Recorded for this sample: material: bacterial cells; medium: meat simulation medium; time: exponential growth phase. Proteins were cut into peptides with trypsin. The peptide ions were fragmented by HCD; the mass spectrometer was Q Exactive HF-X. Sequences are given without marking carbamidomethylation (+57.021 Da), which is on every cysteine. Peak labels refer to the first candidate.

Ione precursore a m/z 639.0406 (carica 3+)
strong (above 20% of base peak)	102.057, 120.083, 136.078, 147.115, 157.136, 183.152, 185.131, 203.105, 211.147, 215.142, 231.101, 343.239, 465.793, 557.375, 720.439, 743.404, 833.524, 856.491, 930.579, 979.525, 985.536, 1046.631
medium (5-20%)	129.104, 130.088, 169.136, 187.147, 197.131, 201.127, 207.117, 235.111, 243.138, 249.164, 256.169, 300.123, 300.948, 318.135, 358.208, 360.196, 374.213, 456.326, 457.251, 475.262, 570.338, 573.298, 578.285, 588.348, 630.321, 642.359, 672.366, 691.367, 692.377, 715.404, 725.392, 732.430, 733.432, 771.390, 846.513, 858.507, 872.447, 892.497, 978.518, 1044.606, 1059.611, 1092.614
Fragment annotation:
102.057,imm(E)
129.104,y1-H2O+
130.088,y1-NH3+
136.078,imm(Y)
147.115,y1+
157.136,AL-CO internal
183.152,PL-CO internal
185.131,AL internal
187.147,a2+
197.131,b2-H2O+
211.147,PL internal
215.142,b2+
243.138,LE internal
343.239,y3+
374.213,PLY internal
456.326,y4+
465.793,y8++
475.262,PLYT internal
557.375,y5+
573.298,b5+
588.348,PLYTL internal
672.366,b6+
715.404,a7+
720.439,y6+
725.392,b7-H2O+
743.404,b7+
833.524,y7+
856.491,b8+
930.579,y8+
985.536,b9+
Interpretation: ITDKDVALEPLYTLPVK [99%]
Modifications: none | Elemental formula: C89H147N19O27 | Matched intensity: 69% | Bonds covered: 12 of 16 | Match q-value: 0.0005